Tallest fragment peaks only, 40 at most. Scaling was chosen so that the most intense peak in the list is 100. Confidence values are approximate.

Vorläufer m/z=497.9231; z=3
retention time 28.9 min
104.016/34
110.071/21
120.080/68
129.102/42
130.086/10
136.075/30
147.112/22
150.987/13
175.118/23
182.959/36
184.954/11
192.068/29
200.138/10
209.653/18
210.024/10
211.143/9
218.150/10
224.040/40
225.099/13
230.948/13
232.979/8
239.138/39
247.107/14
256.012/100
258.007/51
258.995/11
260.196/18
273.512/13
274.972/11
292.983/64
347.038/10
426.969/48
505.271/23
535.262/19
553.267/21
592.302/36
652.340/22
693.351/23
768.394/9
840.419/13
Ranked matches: {"SHAGSLVFTSSSVGR": "high, 99%"}
Modified residues: none
Calculated monoisotopic mass: 1490.7478 Da
Explained intensity: 28%
Bonds covered: 7 of 14
Fragment ions: {"y1": 175.118, "y5": 505.271, "y6": 592.302, "y7": 693.351, "y8": 840.419, "b2": 225.099, "b6": 553.267, "b7": 652.340, "b6-H2O": 535.262, "Imm-H": 110.071, "Imm-F": 120.080}

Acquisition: Digestion of the proteins employed trypsin. Run on Q Exactive HF.